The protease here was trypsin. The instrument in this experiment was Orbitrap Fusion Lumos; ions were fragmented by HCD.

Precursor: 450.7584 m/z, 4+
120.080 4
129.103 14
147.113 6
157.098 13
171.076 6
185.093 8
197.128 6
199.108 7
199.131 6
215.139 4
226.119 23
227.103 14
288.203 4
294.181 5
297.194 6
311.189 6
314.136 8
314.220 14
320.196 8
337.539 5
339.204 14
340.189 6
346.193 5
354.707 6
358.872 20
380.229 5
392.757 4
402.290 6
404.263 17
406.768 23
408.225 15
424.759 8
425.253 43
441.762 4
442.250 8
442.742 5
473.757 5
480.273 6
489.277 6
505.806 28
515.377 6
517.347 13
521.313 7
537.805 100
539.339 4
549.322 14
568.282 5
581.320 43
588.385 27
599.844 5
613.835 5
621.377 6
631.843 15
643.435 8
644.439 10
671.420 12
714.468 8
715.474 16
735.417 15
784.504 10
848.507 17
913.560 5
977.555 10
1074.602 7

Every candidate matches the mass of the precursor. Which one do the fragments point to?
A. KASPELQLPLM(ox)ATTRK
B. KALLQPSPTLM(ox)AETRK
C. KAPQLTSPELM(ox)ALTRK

C. Looking at matched b and y ions, we get 2 for A, 2 for B and 17 for C.

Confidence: high
What each peak is: 537.805 -> y9 2+; 425.253 -> b4; 581.320 -> y10 2+; 505.806 -> y9-CH4SO 2+; 588.385 -> y5; 226.119 -> internal PQ; 358.872 -> y9 3+; 404.263 -> y3; 848.507 -> y7; 631.843 -> y11 2+; 735.417 -> y6; 408.225 -> b4-NH3; 129.103 -> y1-H2O; 227.103 -> internal PE; 339.204 -> internal PQL; 549.322 -> y10-CH4SO 2+; 157.098 -> internal SP-CO; 517.347 -> y4; 671.420 -> y6-CH4SO; 977.555 -> y8; 784.504 -> y7-CH4SO; 185.093 -> internal SP; 320.196 -> b6 2+; 314.136 -> internal SPE; 424.759 -> y7 2+; 521.313 -> b5-NH3; 199.108 -> internal PE-CO; 1074.602 -> y9; 311.189 -> b6-H2O 2+; 354.707 -> b7-H2O 2+; 147.113 -> y1; 621.377 -> b6-H2O; 489.277 -> y8 2+; 480.273 -> y8-H2O 2+; 297.194 -> b3; 197.128 -> internal LT-H2O; 340.189 -> internal PEL; 599.844 -> y11-CH4SO 2+; 215.139 -> internal LT; 392.757 -> y7-CH4SO 2+